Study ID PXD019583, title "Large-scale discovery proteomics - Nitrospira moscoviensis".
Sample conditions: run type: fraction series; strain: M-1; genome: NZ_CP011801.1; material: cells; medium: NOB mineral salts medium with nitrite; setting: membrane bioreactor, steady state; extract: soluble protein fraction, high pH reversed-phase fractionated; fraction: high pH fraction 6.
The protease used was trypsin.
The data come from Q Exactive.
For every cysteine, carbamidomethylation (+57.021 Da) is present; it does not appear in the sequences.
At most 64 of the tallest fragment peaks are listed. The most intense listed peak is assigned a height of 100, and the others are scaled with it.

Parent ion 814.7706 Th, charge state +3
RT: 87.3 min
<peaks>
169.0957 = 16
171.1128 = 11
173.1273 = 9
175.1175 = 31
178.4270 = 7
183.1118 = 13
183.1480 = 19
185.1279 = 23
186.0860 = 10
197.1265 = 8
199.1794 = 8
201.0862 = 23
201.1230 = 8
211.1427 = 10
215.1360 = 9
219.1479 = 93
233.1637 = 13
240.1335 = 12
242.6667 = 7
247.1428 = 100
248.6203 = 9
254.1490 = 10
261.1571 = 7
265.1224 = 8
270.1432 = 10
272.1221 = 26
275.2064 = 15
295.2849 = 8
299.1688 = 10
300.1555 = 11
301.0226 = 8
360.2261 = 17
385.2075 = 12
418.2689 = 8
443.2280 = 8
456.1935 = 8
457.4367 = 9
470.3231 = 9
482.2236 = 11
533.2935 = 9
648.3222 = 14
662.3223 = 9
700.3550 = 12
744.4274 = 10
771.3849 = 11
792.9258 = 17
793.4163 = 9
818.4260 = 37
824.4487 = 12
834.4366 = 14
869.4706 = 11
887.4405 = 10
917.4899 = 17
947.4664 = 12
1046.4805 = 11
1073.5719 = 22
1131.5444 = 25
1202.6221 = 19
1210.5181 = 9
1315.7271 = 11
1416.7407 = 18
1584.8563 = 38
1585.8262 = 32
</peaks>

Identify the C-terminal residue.
Lysine, K.

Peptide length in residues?
22 residues in total.

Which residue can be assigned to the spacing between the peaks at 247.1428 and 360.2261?
Gap of 113.0833 observed, consistent with residue mass 113.0841 for leucine or isoleucine (L/I).

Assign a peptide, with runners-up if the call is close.
VFIAEALNPATIEK[Formyl]VGIDEEKK
Certainty: 90%
Not ruled out: none found

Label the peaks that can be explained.
* 169.0957 = internal PA
* 171.1128 = internal GI
* 185.1279 = internal IA
* 201.0862 = internal AE
* 219.1479 = a2
* 233.1637 = internal FI-CO
* 247.1428 = b2
* 261.1571 = internal FI
* 270.1432 = internal PAT
* 272.1221 = internal AEA
* 275.2064 = y2
* 299.1688 = internal ALN
* 360.2261 = b3
* 385.2075 = internal EK[Formyl]V
* 533.2935 = y4
* 648.3222 = y5
* 744.4274 = b7
* 792.9258 = y14++
* 818.4260 = y7
* 917.4899 = y8
* 1073.5719 = y9
* 1202.6221 = y10
* 1315.7271 = y11
* 1416.7407 = y12
* 1584.8563 = y14

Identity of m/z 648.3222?
The peak at m/z 648.3222 comes from y5, that is, the last 5 residues (DEEKK), charge 1+.